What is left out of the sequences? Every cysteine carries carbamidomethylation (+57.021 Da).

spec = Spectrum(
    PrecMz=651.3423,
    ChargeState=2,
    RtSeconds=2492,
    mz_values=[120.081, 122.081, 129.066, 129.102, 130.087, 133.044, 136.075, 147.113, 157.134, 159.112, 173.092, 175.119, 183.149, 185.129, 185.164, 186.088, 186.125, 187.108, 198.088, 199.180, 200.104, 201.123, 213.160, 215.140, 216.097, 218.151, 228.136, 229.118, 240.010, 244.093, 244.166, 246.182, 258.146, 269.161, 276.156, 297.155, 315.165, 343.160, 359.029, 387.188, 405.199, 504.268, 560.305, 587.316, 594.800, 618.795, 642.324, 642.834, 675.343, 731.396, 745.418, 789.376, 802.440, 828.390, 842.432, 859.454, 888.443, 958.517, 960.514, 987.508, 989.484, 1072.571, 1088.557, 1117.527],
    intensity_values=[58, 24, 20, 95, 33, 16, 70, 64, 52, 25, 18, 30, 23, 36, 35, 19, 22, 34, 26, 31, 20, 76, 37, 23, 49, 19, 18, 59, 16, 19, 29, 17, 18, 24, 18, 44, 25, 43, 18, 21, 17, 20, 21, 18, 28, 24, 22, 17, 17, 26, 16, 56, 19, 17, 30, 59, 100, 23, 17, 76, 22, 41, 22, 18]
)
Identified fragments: 147.113 [y1 +K], 218.151 [y2 +A], 560.305 [y6], 675.343 [y7 +D], 789.376 [y8 +N], 888.443 [y9 +V], 987.508 [y10 +V], 587.316 [y12++ +SV], 129.066 [b2 +GA], 216.097 [b3 +S], 315.165 [b4 +V], 129.102 [y1-H2O], 130.087 [y1-NH3], 201.123 [y2-NH3], 198.088 [b3-H2O], 297.155 [b4-H2O], 642.324 [precursor-H2O++], 642.834 [precursor-NH3++], 228.136 [int(LGG)], 244.093 [int(GDA)], 258.146 [int(ASV)], 343.160 [int(NDL)]
Candidate: GASVVVNDLGGDAK, 99%
Mods: none; Elemental formula: C54H92N16O21; Intensity explained: 43%; Bond coverage: 9 of 13; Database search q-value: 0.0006; Protein: Peroxisomal multifunctional enzyme type 2 (HSD17B4, A0A2B4SWX8); Protein positions: 33-46; Precursor neutral mass: 1300.670 Da; Residues whose order the peaks leave open: G1-A2, L9-D12

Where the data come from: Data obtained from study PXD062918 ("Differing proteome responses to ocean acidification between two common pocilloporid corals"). Sample from Stylophora pistillata. The study asks how two pocilloporid corals, Stylophora pistillata and Pocillopora damicornis, adjust their proteomes to ocean acidification. Colonies were kept for about two months in seawater at control (~480 ppm), moderate (~940 ppm) or high (~2800 ppm) pCO2, and whole-body tissue was analysed by label-free quantitative proteomics with three or more replicates per species and treatment. Sample conditions: material: whole body tissue; treatment: seawater pCO2 ~480 ppm (control); time: 62 days; medium: seawater at 28 C; method: Q Exactive HF, label-free. Protein digestion was performed with trypsin. The method of fragmentation was HCD.